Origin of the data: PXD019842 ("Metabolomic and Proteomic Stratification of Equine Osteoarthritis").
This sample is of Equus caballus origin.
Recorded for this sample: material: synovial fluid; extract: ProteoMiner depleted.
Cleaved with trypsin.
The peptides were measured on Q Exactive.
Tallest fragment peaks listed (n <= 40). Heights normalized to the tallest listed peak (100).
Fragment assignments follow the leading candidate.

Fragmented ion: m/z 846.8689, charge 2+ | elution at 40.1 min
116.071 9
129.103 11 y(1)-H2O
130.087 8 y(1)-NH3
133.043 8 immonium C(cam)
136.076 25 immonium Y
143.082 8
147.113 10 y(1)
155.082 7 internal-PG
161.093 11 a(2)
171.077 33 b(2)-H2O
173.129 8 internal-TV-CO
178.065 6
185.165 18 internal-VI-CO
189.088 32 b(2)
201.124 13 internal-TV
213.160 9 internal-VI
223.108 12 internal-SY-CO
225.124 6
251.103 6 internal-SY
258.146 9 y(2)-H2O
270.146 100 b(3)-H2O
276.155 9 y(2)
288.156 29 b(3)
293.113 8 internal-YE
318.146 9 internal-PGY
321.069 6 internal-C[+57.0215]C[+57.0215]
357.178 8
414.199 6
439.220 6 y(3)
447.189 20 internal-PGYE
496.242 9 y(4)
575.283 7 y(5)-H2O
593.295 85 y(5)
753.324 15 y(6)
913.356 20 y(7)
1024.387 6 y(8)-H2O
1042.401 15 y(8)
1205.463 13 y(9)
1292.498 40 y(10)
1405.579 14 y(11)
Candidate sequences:
#1 STVISYEC[+57.0215]C[+57.0215]PGYEK (very strong)
PTMs: carbamidomethylation on C8 and carbamidomethylation on C9
Formula: C72H109N17O26S2
Error: +3.6 ppm
Intensity explained: 94%
Bonds covered: 12 of 13
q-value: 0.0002
From protein: Transforming growth factor-beta-induced protein ig-h3 (TGFBI, F6UMQ4)
Species: Equus caballus
Observed mass: 1691.723 Da
Residues the ladder does not order: S1-T2